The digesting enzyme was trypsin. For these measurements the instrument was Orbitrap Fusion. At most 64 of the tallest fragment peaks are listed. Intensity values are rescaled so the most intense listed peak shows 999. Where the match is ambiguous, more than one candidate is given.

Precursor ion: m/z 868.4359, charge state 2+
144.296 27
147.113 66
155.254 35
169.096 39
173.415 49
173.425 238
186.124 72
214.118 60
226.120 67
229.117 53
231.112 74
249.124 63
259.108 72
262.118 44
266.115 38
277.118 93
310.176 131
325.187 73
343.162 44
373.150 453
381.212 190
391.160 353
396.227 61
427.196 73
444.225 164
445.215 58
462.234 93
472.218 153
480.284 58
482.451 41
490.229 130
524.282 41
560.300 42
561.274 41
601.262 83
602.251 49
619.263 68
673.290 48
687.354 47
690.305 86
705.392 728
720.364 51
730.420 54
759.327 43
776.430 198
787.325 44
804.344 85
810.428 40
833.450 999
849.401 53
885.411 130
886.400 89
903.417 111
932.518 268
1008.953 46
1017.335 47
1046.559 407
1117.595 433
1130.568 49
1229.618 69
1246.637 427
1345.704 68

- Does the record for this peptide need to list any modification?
  No modification to report.

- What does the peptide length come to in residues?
  16 residues long.

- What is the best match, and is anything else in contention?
  EFNVEANVGAPQVAYK [confident, 99%]

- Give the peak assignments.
  m/z 147.113: y1
m/z 169.096: AP internal
m/z 186.124: NV-CO internal
m/z 214.118: NV internal
m/z 226.120: PQ internal
m/z 229.117: VE internal
m/z 249.124: a2
m/z 259.108: b2-H2O
m/z 262.118: FN internal
m/z 277.118: b2
m/z 310.176: y2
m/z 325.187: PQV internal
m/z 343.162: NVE internal
m/z 373.150: b3-H2O
m/z 381.212: y3
m/z 391.160: b3
m/z 462.234: a4
m/z 472.218: b4-H2O
m/z 480.284: y4
m/z 490.229: b4
m/z 601.262: b5-H2O
m/z 602.251: b5-NH3
m/z 690.305: b6
m/z 705.392: y6
m/z 776.430: y7
m/z 787.325: b7-NH3
m/z 804.344: b7
m/z 833.450: y8
m/z 885.411: b8-H2O
m/z 886.400: b8-NH3
m/z 903.417: b8
m/z 932.518: y9
m/z 1046.559: y10
m/z 1117.595: y11
m/z 1229.618: y12-NH3
m/z 1246.637: y12
m/z 1345.704: y13